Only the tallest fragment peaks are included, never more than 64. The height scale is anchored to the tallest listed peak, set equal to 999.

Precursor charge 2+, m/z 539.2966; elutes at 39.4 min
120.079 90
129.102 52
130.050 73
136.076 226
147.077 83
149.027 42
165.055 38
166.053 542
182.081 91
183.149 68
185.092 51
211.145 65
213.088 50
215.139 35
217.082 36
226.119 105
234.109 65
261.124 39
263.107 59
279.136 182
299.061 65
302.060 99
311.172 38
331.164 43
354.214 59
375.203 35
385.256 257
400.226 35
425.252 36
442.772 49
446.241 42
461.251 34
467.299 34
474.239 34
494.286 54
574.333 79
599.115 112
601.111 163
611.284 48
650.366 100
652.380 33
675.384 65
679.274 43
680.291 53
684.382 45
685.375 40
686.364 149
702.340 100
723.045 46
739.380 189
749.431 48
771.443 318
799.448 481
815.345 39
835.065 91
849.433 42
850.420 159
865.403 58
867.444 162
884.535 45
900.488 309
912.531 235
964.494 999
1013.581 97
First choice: LPQKAGGFLM[Oxidation]
Assignment confidence: 0.99
Alternatives: none in contention
PTMs: oxidation on M10; Molecular formula: C49H80N12O13S; Explained intensity: 52%; Bonds covered: 7 of 9; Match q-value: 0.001; Organism: Homo sapiens; Measured neutral mass: 1076.579 Da
Fragment ions:
120.08 imm F
166.05 y1
183.15 a2
211.15 b2
215.14 y2-CH4SO
226.12 int. PQ
279.14 y2
354.21 int. PQK
375.20 int. GGFL
400.23 b8^2
425.25 int. PQKA
467.30 b4
474.24 y9-NH3^2
611.28 y6
652.38 b7
675.38 y7-CH4SO
739.38 y7
799.45 b8
850.42 y8-NH3
867.44 y8
884.54 a9
912.53 b9
964.49 y9

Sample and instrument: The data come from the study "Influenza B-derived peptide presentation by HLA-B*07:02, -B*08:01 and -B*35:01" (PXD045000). The sample was obtained from Homo sapiens. Recorded for this sample: strain: C1R.B*35:01; material: B-lymphoblastoid cells; genotype: transfected with HLA-B*35:01; treatment: uninfected; extract: HLA class I peptides immunopurified with W6/32 antibody; fraction: pool 3. The peptides were analyzed without enzymatic digestion. The mass spectrometer used for acquisition was Q Exactive.